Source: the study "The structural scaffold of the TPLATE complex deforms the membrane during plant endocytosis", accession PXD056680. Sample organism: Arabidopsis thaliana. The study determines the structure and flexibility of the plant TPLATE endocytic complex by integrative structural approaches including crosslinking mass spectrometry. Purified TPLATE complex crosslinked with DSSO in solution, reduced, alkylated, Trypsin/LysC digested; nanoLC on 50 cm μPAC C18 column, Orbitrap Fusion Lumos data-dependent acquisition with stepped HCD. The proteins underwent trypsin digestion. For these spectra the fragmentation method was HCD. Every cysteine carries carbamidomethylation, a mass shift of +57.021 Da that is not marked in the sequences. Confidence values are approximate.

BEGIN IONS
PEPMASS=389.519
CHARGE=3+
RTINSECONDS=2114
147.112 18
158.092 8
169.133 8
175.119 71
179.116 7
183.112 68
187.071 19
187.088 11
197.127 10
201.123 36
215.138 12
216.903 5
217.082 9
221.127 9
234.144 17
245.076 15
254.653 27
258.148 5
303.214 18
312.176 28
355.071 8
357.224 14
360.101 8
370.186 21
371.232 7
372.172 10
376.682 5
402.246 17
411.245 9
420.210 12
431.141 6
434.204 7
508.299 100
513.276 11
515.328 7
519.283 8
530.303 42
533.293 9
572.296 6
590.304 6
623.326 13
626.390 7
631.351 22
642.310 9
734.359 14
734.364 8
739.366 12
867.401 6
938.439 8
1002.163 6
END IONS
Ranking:
1. EVADEDPVHR (prob. 99%)
Chemical formula: C48H75N15O19 | Share of listed intensity explained: 50% | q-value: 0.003 | Organism: Arabidopsis thaliana | Precursor neutral mass: 1165.535 Da | Residues whose order the peaks leave open: E1-V2
Matched peaks:
ion	m/z
y1 +R	175.119
y2 +H	312.176
y3 +V	411.245
y4 +P	508.299
y4++	254.653
y5 +D	623.326
y6++ +E	376.682
y7 +D	867.401
y7++	434.204
y8 +A	938.439
y1-NH3	158.092
y6-H2O	734.359
a2	201.123
internal PV-CO	169.133
internal AD	187.071
internal PV	197.127
internal DE-CO	217.082
internal DE	245.076
internal DED	360.101
internal ADED	431.141